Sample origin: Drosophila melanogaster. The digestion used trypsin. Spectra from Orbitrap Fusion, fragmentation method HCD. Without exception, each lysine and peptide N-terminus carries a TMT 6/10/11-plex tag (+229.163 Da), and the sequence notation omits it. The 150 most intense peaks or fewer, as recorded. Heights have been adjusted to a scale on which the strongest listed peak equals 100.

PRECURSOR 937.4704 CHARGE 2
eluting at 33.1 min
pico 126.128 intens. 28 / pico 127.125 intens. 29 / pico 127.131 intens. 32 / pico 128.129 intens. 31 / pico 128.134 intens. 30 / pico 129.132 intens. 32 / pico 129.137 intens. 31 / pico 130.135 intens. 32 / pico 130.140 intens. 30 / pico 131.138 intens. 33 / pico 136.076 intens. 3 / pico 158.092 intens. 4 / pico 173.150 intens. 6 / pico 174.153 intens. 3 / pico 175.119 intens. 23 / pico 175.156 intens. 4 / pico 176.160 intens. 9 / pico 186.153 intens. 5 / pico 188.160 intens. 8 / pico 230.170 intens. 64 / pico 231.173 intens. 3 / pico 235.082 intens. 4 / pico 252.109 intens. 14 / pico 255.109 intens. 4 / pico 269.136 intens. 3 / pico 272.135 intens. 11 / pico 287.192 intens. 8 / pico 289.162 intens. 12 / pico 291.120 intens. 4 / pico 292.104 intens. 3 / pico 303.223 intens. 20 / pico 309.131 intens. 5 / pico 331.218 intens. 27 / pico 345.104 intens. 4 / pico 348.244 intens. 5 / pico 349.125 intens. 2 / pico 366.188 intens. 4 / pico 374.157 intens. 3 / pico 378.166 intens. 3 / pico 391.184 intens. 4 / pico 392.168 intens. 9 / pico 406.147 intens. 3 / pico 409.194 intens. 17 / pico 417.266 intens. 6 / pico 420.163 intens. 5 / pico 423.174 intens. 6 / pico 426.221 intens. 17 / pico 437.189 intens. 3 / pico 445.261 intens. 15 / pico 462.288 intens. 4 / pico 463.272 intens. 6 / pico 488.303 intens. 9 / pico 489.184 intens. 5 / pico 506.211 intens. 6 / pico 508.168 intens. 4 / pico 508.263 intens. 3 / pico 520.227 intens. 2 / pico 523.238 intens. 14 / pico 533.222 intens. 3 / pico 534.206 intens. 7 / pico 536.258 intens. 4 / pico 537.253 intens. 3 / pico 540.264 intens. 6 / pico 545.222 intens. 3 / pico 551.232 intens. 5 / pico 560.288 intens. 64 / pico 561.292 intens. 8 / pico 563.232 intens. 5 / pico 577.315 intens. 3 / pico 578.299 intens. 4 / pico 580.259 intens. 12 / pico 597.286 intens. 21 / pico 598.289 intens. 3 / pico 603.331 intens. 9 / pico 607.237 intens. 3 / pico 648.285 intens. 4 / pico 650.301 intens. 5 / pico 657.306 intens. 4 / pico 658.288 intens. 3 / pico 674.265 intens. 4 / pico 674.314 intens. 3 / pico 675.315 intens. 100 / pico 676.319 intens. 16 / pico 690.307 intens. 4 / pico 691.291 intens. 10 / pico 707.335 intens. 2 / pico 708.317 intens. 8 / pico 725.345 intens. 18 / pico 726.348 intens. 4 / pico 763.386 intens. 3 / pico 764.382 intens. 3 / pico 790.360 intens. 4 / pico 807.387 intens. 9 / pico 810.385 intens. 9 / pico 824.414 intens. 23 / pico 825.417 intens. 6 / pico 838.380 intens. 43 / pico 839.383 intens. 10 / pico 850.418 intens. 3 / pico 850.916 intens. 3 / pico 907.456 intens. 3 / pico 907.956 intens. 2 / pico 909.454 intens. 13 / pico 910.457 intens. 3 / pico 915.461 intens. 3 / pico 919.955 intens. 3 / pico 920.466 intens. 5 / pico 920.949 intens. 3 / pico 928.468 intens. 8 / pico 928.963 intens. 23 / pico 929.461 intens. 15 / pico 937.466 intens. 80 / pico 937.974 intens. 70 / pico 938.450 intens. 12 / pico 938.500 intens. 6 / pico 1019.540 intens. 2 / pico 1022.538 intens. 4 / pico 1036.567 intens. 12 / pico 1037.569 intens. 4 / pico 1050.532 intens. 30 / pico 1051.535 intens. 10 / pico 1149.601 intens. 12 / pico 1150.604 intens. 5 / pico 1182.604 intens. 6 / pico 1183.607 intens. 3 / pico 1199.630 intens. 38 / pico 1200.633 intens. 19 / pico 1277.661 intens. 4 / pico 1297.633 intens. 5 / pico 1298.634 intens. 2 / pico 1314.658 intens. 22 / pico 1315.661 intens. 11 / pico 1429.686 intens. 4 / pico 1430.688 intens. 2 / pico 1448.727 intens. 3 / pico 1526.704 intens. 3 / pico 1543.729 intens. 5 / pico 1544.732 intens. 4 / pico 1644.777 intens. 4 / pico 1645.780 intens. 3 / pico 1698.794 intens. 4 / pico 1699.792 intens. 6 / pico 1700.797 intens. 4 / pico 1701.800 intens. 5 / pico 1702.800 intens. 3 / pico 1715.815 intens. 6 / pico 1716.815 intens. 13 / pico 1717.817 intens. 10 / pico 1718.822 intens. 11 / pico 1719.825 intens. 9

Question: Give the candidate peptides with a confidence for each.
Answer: TNDDYVIVQGNHNR
Confidence: secure
Could also be: n/a

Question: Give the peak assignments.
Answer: y1 175.119, y2 289.162, y3 426.221, y4 540.264, y5 597.286, y6 725.345, y7 824.414, y9 1036.567, y10 1199.630, y11 1314.658, y12 1429.686, y13 1543.729, b1 331.218, b2 445.261, b3 560.288, b4 675.315, b5 838.380, b7 1050.532, b8 1149.601, b9 1277.661, b11 1448.727, b13²⁺ 850.418, y1-NH3 158.092, y2-NH3 272.135, y3-NH3 409.194, y4-NH3 523.238, y5-NH3 580.259, y6-NH3 708.317, y7-NH3 807.387, y8-NH3 920.466, y9-NH3 1019.540, y10-NH3 1182.604, y11-NH3 1297.633, y13-NH3 1526.704, b4-H2O 657.306, b4-NH3 658.288, a1 303.223, a2 417.266, a5 810.385, a7 1022.538, p-H2O²⁺ 928.468, p-NH3²⁺ 928.963, p²⁺ 937.466, int NH 252.109, int GNH 309.131, int NDD 345.104, int DYV 378.166, int GNHN 423.174, int QGNH 437.189, int NDDY 508.168, immonium Y 136.076, intact tag 230.170, reporter ion 126.128, reporter ion 127.125, reporter ion 127.131, reporter ion 128.129, reporter ion 128.134, reporter ion 129.132, reporter ion 129.137, reporter ion 130.135, reporter ion 130.140, reporter ion 131.138, intact tag+i 231.173, b3+i 561.292, y5+i 598.289, b4+i 676.319, y6+i 726.348, y7+i 825.417, b5+i 839.383, b13²⁺+i 850.916, p-NH3²⁺+i 929.461, p²⁺+i 937.974, y9+i 1037.569, b7+i 1051.535, b8+i 1150.604, y10-NH3+i 1183.607, y10+i 1200.633, y11-NH3+i 1298.634, y11+i 1315.661, y12+i 1430.688, y13+i 1544.732

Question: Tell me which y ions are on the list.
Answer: y1, y2, y3, y4, y5, y6, y7, y9, y10, y11, y12 and y13.